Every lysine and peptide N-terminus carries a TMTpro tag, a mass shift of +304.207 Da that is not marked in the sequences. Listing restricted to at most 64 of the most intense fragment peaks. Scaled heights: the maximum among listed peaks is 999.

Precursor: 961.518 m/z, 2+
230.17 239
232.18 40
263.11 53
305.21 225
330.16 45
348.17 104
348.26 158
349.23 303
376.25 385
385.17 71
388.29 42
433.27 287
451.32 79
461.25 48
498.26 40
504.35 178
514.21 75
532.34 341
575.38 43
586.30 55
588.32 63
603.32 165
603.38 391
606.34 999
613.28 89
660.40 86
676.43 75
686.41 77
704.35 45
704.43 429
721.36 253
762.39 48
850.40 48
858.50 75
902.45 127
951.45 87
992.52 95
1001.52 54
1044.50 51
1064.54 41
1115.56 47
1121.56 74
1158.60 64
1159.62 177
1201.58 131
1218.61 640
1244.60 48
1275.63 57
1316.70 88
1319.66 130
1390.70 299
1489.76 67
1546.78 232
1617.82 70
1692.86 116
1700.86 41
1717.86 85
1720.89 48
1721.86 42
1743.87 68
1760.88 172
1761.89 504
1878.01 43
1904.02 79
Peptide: AGVATPGLTEDQLW[Trp->Kynurenin]R
Match confidence: 0.90
PTMs: oxidation to kynurenine on W14; Theoretical neutral mass: 1921.0230 Da; Explained intensity: 65%; Bond coverage: 11 of 14; Species: Mus musculus; Order not fixed by the main ion series: Q12-R15
Explained peaks:
606.34: y(4)
721.36: y(5)
850.40: y(6)
951.45: y(7)
1064.54: y(8)
1121.56: y(9)
1218.61: y(10)
1319.66: y(11)
1390.70: y(12)
1489.76: y(13)
1546.78: y(14)
376.25: b(1)
433.27: b(2)
532.34: b(3)
603.38: b(4)
704.43: b(5)
858.50: b(7)
1316.70: b(11)
348.17: y(2)-17
461.25: y(3)-17
588.32: y(4)-18
1201.58: y(10)-17
686.41: b(5)-18
348.26: a(1)
504.35: a(3)
575.38: a(4)
676.43: a(5)
498.26: int PGLTE
613.28: int PGLTED
305.21: cleaved tag

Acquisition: Taxon: Mus musculus. The sample: strain: C57BL/6J; genotype: wild type; mixed in run: ages 6, 15, 24 and 30 months. Enzymatic digestion was performed using trypsin. The instrument used was Orbitrap Fusion Lumos.